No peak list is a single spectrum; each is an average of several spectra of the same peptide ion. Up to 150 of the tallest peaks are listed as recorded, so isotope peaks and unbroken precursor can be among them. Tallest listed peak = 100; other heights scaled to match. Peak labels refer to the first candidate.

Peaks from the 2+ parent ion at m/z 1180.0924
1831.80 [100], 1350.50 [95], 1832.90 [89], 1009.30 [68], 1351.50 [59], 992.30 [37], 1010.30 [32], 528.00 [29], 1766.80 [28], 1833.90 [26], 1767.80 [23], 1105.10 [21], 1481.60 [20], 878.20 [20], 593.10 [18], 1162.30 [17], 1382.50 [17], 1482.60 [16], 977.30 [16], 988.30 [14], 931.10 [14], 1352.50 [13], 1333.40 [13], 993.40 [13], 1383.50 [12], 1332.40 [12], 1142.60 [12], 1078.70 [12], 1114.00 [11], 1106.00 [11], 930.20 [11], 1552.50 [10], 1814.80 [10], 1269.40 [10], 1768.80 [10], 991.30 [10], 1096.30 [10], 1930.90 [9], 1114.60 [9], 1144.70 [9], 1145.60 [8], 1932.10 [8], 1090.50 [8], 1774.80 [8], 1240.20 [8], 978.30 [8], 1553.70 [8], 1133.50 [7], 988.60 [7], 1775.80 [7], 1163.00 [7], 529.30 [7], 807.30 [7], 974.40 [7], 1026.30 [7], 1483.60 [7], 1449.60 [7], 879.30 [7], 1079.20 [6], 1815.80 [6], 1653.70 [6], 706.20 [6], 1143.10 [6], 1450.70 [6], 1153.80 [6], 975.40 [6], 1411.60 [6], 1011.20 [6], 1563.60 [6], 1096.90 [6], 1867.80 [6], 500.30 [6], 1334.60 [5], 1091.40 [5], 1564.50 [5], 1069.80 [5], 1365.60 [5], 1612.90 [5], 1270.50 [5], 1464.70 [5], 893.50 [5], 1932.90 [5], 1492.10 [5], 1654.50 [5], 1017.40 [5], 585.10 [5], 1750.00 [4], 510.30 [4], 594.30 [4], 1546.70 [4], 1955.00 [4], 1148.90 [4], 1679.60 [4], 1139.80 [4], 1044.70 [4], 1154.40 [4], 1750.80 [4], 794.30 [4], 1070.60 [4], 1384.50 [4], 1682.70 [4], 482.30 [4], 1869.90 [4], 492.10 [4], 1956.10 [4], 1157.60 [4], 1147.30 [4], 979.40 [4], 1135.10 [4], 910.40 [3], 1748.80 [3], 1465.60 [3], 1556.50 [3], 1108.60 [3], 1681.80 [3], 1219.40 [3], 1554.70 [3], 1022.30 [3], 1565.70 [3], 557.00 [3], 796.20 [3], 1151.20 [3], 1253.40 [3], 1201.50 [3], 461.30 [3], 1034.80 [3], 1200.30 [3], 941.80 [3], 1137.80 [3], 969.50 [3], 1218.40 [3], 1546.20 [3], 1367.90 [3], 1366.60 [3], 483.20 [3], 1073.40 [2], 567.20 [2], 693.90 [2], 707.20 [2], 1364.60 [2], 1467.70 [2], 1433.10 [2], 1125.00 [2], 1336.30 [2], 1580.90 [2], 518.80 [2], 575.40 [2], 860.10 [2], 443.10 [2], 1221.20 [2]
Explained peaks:
ion	m/z
y6+	492.10
y7+	593.10
y8+	706.20
y9+	807.30
y10+	878.20
y11+	977.30
y12+	1090.50
y13+	1253.40
y14+	1350.50
y15+	1449.60
y16+	1563.60
y18+	1774.80
y19+	1831.80
y20+	1930.90
b5+	528.00
b6+	585.10
b8+	796.20
b9+	910.40
b10+	1009.30
b12+	1269.40
b13+	1382.50
b14+	1481.60
b15+	1552.50
b16+	1653.70
b17+	1766.80
b18+	1867.80
y12-NH3+	1073.40
y14-NH3+	1333.40
y16-NH3+	1546.70
y19-NH3+	1814.80
b6-H2O+	567.20
b10-H2O+	991.30
b10-NH3+	992.30
b13-H2O+	1364.60
b17-H2O+	1748.80
y8+ M+1	707.20
y10+ M+1	879.30
y11+ M+1	978.30
b10-NH3+ M+1	993.40
b10+ M+1	1010.30
y12+ M+1	1091.40
b12+ M+1	1270.50
y14-NH3+ M+1	1334.60
y14+ M+1	1351.50
b13+ M+1	1383.50
y15+ M+1	1450.70
b14+ M+1	1482.60
b15+ M+1	1553.70
y16+ M+1	1564.50
b16+ M+1	1654.50
b17-H2O+ M+1	1750.00
b17+ M+1	1767.80
y18+ M+1	1775.80
y19-NH3+ M+1	1815.80
y19+ M+1	1832.90
y20+ M+1	1932.10
Candidate sequences: {"GIEEVGPNNVPYIVATITSNSAGG": "near certain, 99%"}
Modifications: none | Chemical formula: C102H163N27O37 | Monoisotopic mass: 2358.1703 Da | Matched intensity: 64% | Backbone bonds with an ion: 14 of 23 | From protein: Tryptophanase (tnaA, P0A853) | Protein's organism: Escherichia coli

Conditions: The sample derives from Escherichia coli. Frag. method: CID. Fragment m/z values are accurate only to about 0.5.